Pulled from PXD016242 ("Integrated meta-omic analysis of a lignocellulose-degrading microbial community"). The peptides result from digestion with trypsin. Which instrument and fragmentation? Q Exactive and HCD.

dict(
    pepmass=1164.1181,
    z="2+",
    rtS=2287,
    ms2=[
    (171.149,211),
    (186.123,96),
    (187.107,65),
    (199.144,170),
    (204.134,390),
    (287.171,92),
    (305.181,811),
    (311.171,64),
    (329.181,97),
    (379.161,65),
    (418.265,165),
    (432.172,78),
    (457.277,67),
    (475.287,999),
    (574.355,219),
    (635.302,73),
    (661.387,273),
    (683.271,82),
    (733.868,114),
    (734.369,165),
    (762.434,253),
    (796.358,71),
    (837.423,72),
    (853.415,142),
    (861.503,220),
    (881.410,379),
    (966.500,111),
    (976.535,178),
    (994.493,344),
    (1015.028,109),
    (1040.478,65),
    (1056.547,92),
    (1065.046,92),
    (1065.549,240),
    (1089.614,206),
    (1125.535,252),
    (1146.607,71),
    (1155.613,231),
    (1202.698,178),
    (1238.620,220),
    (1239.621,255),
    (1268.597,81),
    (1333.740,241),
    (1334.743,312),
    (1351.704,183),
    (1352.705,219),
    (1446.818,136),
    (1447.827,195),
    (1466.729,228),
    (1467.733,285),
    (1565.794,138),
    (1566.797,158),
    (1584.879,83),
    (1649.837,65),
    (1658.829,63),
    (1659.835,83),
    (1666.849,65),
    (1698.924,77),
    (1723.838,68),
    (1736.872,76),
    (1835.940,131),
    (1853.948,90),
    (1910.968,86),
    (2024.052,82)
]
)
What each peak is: {"475.287": "y5", "305.181": "y3", "204.134": "y2", "881.410": "b9", "994.493": "b10", "1334.743": "y13 13C", "1467.733": "b14 13C", "661.387": "y7", "1239.621": "b12 13C", "762.434": "y8", "1125.535": "b11", "1333.740": "y13", "1155.613": "parent-NH3^2", "1466.729": "b14", "1238.620": "b12", "861.503": "y9", "1352.705": "b13 13C", "574.355": "y6", "171.149": "a2", "1089.614": "y11", "1447.827": "y14 13C", "1351.704": "b13", "1202.698": "y12", "976.535": "y10", "199.144": "b2", "418.265": "y4", "734.369": "b14^2 13C", "1566.797": "b15 13C", "853.415": "a9", "1565.794": "b15", "1446.818": "y14", "733.868": "b14^2", "966.500": "a10", "329.181": "internal GLTG", "186.123": "y2-H2O", "287.171": "y3-H2O", "1065.046": "y21^2", "457.277": "y5-H2O", "1666.849": "b16", "187.107": "y2-NH3"}
Sequence: VVTGGTDNHLMLLDVTSVGLTGK, very strong, 99%
Modifications: none
Chemical formula: C100H171N27O34S
Calculated mass: 2326.2202 Da
Error: +0.6 ppm
Share of listed intensity explained: 82%
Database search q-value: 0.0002